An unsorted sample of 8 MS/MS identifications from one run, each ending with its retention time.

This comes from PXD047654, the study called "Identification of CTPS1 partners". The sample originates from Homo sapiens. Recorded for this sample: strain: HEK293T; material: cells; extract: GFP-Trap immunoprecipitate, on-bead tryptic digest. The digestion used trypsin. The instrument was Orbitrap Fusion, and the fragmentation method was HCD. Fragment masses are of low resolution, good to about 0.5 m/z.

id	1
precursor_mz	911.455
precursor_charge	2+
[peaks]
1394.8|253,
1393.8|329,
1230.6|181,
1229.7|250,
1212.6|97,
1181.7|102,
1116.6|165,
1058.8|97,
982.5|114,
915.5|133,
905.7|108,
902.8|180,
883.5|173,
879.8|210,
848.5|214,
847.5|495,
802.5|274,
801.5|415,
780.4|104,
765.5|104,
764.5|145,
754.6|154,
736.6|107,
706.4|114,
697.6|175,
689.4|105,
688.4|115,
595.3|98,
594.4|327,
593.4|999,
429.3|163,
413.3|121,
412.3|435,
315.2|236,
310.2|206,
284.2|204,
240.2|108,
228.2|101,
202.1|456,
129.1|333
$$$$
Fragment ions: b(2)+ 202.1, y(2)+ 310.2, b(3)+ 315.2, b(4)-NH3+ 412.3, b(4)-NH3+ 13C 413.3, b(4)+ 429.3, y(5)+ 593.4, y(5)+ 13C 594.4, y(6)-H2O+ or y(12)-H2O++ 688.4, y(12)++ 697.6, y(6)+ 706.4, y(13)++ 754.6, precursor-H2O++ 902.8, y(8)+ 982.5, b(10)+ 1116.6, y(10)+ 1181.7, b(11)-NH3+ 1212.6, b(11)+ 1229.7, b(11)+ 13C 1230.6, y(12)+ 1393.8, y(12)+ 13C 1394.8
Candidate: SNLNPDAKEFIPGEKY, 99%
tR = 46.9 min

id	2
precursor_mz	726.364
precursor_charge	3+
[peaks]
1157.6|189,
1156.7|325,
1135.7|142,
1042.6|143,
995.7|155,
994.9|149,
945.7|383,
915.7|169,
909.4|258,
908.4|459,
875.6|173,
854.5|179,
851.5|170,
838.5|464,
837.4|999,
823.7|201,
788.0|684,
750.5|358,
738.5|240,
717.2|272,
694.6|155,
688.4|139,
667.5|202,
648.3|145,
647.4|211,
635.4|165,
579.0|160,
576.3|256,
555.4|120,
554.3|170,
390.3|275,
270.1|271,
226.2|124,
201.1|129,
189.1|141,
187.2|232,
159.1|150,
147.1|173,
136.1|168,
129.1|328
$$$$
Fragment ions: y(1)-H2O+ 129.1, y(1)+ 147.1, b(2)+ 189.1, b(3)-H2O+ 270.1, y(4)+ 390.3, y(6)+ 576.3, b(11)++ 579.0, b(12)++ 635.4, y(7)+ 647.4, y(8)+ 750.5, y(16)++ 788.0, y(9)+ 837.4, y(9)+ 13C 838.5, y(10)+ 908.4, y(10)+ 13C 909.4, y(19)++ 945.7, y(20)++ 994.9, b(10)+ 1042.6, y(12)+ 1135.7, b(11)+ 1156.7, b(11)+ 13C 1157.6
Candidate: STVSLDPKDVNLASCAADGSVK, 99%
tR = 59.3 min

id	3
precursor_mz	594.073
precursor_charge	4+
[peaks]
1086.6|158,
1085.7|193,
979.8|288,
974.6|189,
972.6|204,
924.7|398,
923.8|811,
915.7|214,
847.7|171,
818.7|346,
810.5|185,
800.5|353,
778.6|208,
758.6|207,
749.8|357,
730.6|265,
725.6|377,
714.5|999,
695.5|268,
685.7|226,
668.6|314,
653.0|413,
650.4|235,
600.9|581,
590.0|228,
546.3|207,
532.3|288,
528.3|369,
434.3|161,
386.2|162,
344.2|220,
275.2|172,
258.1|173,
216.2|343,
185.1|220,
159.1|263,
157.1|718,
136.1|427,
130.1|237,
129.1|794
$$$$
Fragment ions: y(1)-H2O+ 129.1, Y immonium 136.1, a(2)+ 157.1, W immonium 159.1, b(2)+ 185.1, y(2)-NH3+ 258.1, y(2)+ 275.2, y(3)-H2O+ 386.2, b(5)+ 528.3, y(4)+ 532.3, y(12)+++ 546.3, precursor-H2O++++ 590.0, y(10)++ 668.6, y(5)+ 695.5, y(11)++ 725.6, y(17)+++ 730.6, b(13)++ 758.6, y(12)++ 818.7, y(14)++ 923.8, y(7)+ 972.6, y(8)+ 1085.7, y(8)+ 13C 1086.6
Candidate: ALSKQPLWNHLLNYYKEQK, 99%
tR = 49.0 min

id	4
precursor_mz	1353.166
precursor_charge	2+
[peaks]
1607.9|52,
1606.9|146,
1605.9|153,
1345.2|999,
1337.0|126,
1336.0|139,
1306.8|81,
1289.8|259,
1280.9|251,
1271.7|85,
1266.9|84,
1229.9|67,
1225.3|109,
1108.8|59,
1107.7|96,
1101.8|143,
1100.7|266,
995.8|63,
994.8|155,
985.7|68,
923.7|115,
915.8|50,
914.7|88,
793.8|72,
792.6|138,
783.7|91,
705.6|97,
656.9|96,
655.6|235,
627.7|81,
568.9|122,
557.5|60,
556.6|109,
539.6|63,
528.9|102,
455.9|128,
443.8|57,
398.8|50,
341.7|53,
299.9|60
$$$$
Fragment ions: b(5)-NH3+ 539.6, b(5)+ 556.6, a(6)+ or b(12)-H2O++ 627.7, b(6)+ 655.6, y(6)+ 705.6, b(7)+ 783.7, y(7)+ 792.6, y(7)+ 13C 793.8, b(8)+ 914.7, b(8)+ 13C 915.8, y(8)+ 923.7, b(9)+ 985.7, y(9)+ 994.8, y(9)+ 13C 995.8, b(10)+ 1100.7, b(10)+ 13C 1101.8, y(10)+ 1107.7, y(10)+ 13C 1108.8, b(12)+ 1271.7, y(12)+ 1306.8, y(15)+ 1605.9, y(15)+ 13C 1606.9
Candidate: KENALVQMADGNQAQLAMSHLNGHK, 99%
tR = 44.2 min

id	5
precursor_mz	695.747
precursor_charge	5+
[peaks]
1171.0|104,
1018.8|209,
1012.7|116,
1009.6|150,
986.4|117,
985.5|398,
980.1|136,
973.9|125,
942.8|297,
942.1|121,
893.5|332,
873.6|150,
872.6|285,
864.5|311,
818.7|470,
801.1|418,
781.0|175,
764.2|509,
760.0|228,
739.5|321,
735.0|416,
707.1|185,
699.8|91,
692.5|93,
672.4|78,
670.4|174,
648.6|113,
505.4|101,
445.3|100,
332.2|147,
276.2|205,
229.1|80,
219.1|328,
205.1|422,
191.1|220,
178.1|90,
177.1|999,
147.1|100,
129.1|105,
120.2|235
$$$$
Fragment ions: F immonium 120.2, y(1)-H2O+ 129.1, y(1)+ 147.1, a(2)+ 177.1, b(2)+ 205.1, b(3)+ 276.2, y(3)+ 332.2, y(4)+ 445.3, y(9)++ 505.4, y(6)+ 672.4, precursor-H2O^5 692.5, y(18)+++ 699.8, y(20)+++ 781.0, y(21)+++ 818.7, y(22)+++ 864.5, y(8)+ 872.6, y(8)+ 13C 873.6, y(23)+++ 893.5, y(24)+++ 942.1, y(25)+++ 985.5, y(9)+ 1009.6, b(17)++ 1012.7, y(20)++ 1171.0
Candidate: GFAFVEFSHLQDATRWMEANQHSLNILGQK, 99%
tR = 94.4 min

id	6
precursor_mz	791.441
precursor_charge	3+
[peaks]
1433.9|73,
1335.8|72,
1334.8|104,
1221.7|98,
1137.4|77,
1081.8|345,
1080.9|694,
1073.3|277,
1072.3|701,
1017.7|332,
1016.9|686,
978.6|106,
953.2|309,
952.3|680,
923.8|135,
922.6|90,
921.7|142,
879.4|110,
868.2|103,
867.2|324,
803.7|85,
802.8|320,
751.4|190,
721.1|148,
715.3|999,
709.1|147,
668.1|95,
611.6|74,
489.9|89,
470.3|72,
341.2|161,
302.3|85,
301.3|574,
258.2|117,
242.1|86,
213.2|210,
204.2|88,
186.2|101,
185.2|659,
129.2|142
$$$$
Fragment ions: y(1)-H2O+ 129.2, a(2)+ 185.2, y(2)+ 204.2, b(2)+ 213.2, y(3)+ 301.3, b(3)+ 341.2, b(4)+ 470.3, y(9)++ 489.9, y(11)++ 611.6, y(12)++ 668.1, y(20)+++ 721.1, y(7)+ 751.4, y(15)++ 802.8, y(16)++ 867.2, y(8)+ 879.4, y(17)++ 923.8, y(18)++ 952.3, y(9)+ 978.6, y(19)++ 1016.9, y(20)++ 1080.9, y(21)++ 1137.4, y(11)+ 1221.7, y(12)+ 1334.8, y(12)+ 13C 1335.8, y(13)+ 1433.9
Candidate: VIQEGLEGLVLKDVKGTYEPGK, 99%
tR = 64.0 min

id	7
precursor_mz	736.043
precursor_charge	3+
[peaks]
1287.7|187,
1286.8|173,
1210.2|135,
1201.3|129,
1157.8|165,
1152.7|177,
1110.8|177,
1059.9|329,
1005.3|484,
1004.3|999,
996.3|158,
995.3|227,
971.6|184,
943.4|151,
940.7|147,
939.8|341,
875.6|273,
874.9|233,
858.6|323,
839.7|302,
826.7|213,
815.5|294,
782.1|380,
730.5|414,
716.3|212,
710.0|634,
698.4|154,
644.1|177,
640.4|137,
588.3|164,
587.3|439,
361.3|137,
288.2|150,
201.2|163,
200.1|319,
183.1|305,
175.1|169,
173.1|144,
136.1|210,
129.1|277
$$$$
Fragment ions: Y immonium 136.1, y(1)+ 175.1, b(2)-NH3+ 183.1, b(2)+ 200.1, y(2)+ 288.2, b(16)+++ 640.4, y(10)++ 644.1, y(6)+ 730.5, y(12)++ 782.1, y(13)++ 839.7, y(7)+ 858.6, y(14)++ 874.9, y(15)++ 939.8, y(8)+ 971.6, y(16)++ 1004.3, y(9)+ 1157.8, y(10)+ 1286.8
Candidate: AQEEADYIEWLKGQKEIR, 99%
tR = 54.7 min

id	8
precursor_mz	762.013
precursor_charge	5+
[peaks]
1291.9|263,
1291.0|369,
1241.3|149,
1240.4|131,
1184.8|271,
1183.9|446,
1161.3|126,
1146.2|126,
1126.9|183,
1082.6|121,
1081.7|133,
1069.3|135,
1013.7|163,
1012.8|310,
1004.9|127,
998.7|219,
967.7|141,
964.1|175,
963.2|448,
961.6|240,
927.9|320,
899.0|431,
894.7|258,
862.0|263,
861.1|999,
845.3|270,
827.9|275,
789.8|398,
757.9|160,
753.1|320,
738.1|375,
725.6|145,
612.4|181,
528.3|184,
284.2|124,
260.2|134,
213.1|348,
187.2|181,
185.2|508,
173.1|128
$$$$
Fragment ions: a(2)+ 185.2, b(2)+ 213.1, y(2)+ 260.2, b(6)+ 612.4, b(7)+ 725.6, y(12)++ 738.1, y(20)+++ 789.8, y(14)++ 845.3, y(22)+++ 861.1, y(15)++ 894.7, y(23)+++ 899.0, y(24)+++ 927.9, y(25)+++ 961.6, y(16)++ 963.2, y(17)++ 1012.8, y(18)++ 1069.3, y(19)++ 1126.9, y(31)+++ 1161.3, y(20)++ 1183.9, y(21)++ 1240.4, y(22)++ 1291.0
Candidate: IVLATNIAETSITINDIVHVVDSGLHKEERYDLK, 99%
tR = 98.5 min